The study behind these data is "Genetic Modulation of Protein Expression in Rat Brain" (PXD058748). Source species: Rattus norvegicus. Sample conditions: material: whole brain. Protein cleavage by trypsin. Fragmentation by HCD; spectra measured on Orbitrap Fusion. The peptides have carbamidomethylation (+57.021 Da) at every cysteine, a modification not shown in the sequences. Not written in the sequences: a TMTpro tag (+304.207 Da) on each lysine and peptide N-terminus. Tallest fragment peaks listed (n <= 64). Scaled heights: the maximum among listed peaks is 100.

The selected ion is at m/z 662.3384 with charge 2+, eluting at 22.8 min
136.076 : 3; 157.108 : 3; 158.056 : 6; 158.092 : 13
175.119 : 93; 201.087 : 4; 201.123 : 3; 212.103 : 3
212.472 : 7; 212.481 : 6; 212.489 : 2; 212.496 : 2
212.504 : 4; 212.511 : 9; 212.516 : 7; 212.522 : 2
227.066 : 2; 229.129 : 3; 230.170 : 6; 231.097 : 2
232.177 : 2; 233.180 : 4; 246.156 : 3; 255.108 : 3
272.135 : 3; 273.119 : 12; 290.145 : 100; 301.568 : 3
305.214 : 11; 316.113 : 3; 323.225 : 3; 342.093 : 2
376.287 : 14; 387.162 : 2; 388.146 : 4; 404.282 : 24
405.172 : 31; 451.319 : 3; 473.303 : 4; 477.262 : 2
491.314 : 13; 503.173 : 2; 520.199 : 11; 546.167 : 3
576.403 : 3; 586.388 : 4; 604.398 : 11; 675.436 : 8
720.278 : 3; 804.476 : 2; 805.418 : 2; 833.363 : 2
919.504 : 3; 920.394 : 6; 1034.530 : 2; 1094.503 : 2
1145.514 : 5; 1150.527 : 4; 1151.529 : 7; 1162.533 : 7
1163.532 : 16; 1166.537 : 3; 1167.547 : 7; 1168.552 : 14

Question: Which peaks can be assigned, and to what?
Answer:
y(1): 175.119
y(2): 290.145
y(3): 405.172
y(4): 520.199
y(6): 720.278
y(7): 833.363
y(8): 920.394
b(1): 404.282
b(2): 491.314
b(3): 604.398
b(4): 675.436
b(5): 804.476
b(6): 919.504
b(7): 1034.530
y(1)-H2O: 157.108
y(1)-NH3: 158.092
y(2)-H2O: 272.135
y(2)-NH3: 273.119
y(3)-H2O: 387.162
y(3)-NH3: 388.146
y(4)-NH3: 503.173
b(2)-H2O: 473.303
b(3)-H2O: 586.388
a(1): 376.287
a(3): 576.403
int(AE): 201.087
int(SL): 201.123
int(AED): 316.113
intact tag: 305.214

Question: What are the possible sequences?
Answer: VSLAEDDDR (0.99)

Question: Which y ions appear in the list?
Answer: y1, y2, y3, y4, y6, y7 and y8.

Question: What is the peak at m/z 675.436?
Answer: That's b(4) at m/z 675.436, in other words the first 4 residues (VSLA), charge 1+.

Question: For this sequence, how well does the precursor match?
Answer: The expected m/z is 662.3392, making the error -1.2 ppm.